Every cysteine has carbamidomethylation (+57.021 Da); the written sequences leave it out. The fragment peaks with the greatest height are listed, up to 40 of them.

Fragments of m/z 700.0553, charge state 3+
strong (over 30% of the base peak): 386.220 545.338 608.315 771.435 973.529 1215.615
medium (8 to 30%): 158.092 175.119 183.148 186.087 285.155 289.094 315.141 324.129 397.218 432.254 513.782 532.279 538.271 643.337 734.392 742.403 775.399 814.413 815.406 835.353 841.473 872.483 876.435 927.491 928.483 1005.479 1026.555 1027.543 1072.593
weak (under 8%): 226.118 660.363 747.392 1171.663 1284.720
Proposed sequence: NAVSGADKAIVVTTPEISAVR
Probability correct: 0.99
Other possibilities: none
Molecular formula: C90H156N26O31 | Monoisotopic mass: 2097.1430 Da | Precursor error: +0.5 ppm | Explained intensity: 57% | Cleavages seen: 11 of 20 | Source protein: Septum site-determining protein MinD (BATR1942_11760, A0ABN3ZBF1) | Location: 131-151
Interpreted peaks: 771.435 is y7; 973.529 is y9; 386.220 is y7^2; 545.338 is y5; 285.155 is b3; 927.491 is b10; 872.483 is y8; 1026.555 is b11; 175.119 is y1; 158.092 is a2; 1072.593 is y10; 186.087 is b2; 814.413 is b9; 432.254 is y4; 513.782 is b11^2; 1171.663 is y11

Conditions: Organism(s): Bacillus atrophaeus ATCC 9372. Recorded for this sample: strain: ATCC 9372; material: spores; extract: SDS-PAGE single band, trypsin digest. For digestion, trypsin was used. Which instrument? Q Exactive HF.